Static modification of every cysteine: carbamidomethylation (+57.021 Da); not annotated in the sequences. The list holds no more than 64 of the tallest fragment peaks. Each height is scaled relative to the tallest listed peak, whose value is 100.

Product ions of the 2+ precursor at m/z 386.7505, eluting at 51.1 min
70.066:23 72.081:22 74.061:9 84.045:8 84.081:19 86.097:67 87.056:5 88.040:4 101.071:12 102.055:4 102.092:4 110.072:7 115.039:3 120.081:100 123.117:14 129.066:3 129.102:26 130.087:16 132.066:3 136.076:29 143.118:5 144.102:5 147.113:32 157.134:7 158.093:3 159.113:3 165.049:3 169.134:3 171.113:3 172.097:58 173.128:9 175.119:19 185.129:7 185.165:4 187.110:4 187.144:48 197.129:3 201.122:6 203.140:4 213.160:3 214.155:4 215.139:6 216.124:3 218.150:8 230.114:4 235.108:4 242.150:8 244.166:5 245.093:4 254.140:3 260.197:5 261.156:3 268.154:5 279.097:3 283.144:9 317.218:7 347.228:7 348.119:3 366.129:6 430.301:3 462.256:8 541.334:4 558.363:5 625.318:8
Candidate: TLQIVAK
Confidence in the match: 0.99
Other possibilities: none
Mods: none | Chemical formula: C35H65N9O10 | Error: +1.3 ppm | Explained intensity: 41% | Bonds covered: 5 of 6 | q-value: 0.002 | From protein: Golgi-specific brefeldin A-resistance guanine nucleotide exchange factor 1 homolog (gbf-1, G5EGS5) | Species: Caenorhabditis elegans | Neutral mass: 771.486 Da | Residues whose order the peaks leave open: T1-L2
Fragment annotation: 72.08 Imm-V, 74.06 a1, 84.05 Imm-Q-NH3, 84.08 Imm-K-NH3, 86.10 Imm-L/I, 101.07 Imm-Q, 129.10 y1-H2O, 130.09 y1-NH3, 147.11 y1, 187.14 a2, 197.13 b2-H2O, 201.12 y2-NH3, 215.14 b2, 218.15 y2, 317.22 y3, 430.30 y4, 541.33 y5-NH3, 558.36 y5

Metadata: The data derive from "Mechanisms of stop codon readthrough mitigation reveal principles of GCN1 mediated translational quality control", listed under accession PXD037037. The study covers Caenorhabditis elegans and Homo sapiens. Proteolysis was carried out with trypsin. The instrument was Q Exactive HF, and the fragmentation method was HCD.